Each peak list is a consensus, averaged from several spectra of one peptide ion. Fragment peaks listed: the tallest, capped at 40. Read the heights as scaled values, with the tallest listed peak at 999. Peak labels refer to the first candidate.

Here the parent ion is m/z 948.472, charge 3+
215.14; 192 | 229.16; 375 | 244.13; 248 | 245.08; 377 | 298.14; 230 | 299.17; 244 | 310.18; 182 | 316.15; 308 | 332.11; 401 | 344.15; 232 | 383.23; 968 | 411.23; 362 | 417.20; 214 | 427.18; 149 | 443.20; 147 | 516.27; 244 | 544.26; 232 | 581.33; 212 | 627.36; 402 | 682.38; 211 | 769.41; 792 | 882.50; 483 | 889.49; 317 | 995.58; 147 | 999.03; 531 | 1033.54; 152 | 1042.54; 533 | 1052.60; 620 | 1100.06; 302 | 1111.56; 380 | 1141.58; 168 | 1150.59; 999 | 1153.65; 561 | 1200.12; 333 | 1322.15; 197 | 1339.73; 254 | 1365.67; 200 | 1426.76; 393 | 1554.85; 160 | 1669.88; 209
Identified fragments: y2 +YK = 310.18 | y3 +T = 411.23 | y5 +GI = 581.33 | y6 +T = 682.38 | y7 +S = 769.41 | y8 +I = 882.50 | y9 +L = 995.58 | y10 +G = 1052.60 | y11 +T = 1153.65 | y12 +W = 1339.73 | y13 +S = 1426.76 | y14 +K = 1554.85 | y15 +D = 1669.88 | y18^2 +PMV = 999.03 | y19^2 +S = 1042.54 | y20^2 +D = 1100.06 | y21^2 +T = 1150.59 | y22^2 +V = 1200.12 | y24^2 +DE = 1322.15 | y25^2 +S = 1365.67 | b3 +LSD = 316.15 | b5 +EV = 544.26 | y19-H2O^2 = 1033.54 | y21-H2O^2 = 1141.58 | b3-H2O = 298.14 | b4-H2O = 427.18 | a5 = 516.27 | internal-IT = 215.14 | internal-DK = 244.13 | internal-DE = 245.08 | internal-SDE = 332.11 | internal-DEV = 344.15 | internal-PMVD = 443.20
Call: LSDEVTDSPMVDKSWTGLISTGITYK (99%)
Chemical formula: C125H199N29O44S | Intensity explained: 79% | Protein match: MltA-interacting protein (mipA, P0A908)

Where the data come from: Biological source: Escherichia coli. Fragmentation | HCD.